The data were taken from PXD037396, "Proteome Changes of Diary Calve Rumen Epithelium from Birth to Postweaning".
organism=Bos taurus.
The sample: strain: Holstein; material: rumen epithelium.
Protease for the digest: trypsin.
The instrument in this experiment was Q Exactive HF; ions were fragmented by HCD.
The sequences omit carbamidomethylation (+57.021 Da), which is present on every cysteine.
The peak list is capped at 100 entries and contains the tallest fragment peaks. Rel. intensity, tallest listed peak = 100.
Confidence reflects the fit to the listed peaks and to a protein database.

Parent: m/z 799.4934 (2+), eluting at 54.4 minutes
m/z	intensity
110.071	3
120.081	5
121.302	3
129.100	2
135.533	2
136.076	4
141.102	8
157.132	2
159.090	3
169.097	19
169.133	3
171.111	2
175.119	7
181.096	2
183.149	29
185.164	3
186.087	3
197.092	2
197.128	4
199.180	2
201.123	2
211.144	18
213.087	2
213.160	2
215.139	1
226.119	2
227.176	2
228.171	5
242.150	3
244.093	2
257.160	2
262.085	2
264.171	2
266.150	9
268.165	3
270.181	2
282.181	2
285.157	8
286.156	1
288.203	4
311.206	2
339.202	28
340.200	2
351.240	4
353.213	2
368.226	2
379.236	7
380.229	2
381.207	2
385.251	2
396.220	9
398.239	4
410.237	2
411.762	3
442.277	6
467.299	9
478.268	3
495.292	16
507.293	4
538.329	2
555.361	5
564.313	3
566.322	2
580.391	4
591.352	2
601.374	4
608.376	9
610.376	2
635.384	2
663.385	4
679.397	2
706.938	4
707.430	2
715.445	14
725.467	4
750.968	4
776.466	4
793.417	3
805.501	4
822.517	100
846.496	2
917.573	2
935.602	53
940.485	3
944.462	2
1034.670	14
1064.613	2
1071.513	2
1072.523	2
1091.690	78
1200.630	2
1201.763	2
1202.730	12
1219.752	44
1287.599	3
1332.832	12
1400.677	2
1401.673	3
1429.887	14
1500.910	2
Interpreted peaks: 175.119 is y1 +R; 288.203 is y2 +L; 385.251 is y3 +P; 442.277 is y4 +G; 555.361 is y5 +L; 725.467 is y7 +GL; 822.517 is y8 +P; 411.762 is y8++; 935.602 is y9 +L; 1034.670 is y10 +V; 1091.690 is y11 +G; 1219.752 is y12 +Q; 610.376 is y12++; 1332.832 is y13 +L; 1429.887 is y14 +P; 715.445 is y14++; 1500.910 is y15 +A; 750.968 is y15++; 169.097 is b2 +PA; 266.150 is b3 +P; 379.236 is b4 +L; 507.293 is b5 +Q; 564.313 is b6 +G; 663.385 is b7 +V; 776.466 is b8 +L; 368.226 is y3-NH3; 538.329 is y5-NH3; 1202.730 is y12-NH3; 706.938 is y14-NH3++; 141.102 is a2; 351.240 is a4; 635.384 is a7; 171.111 is int GL; 183.149 is int PL-CO; 185.164 is int VL-CO; 186.087 is int QG; 199.180 is int LL-CO; 211.144 is int PL; 213.160 is int VL; 227.176 is int LL; 242.150 is int LQ; 268.165 is int LPG; 270.181 is int GVL; 282.181 is int APL; 285.157 is int QGV; 339.202 is int PLQ; 398.239 is int LQGV; 410.237 is int APLQ; 495.292 is int PLQGV; 608.376 is int PLQGVL
Ranking:
1. PAPLQGVLPGLLGPLR [0.99]
Monoisotopic mass: 1596.9715 Da | Precursor mass error: +0.4 ppm | Share of listed intensity explained: 81% | Backbone bonds with an ion: 14 of 15 | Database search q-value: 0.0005 | Protein's organism: Bos taurus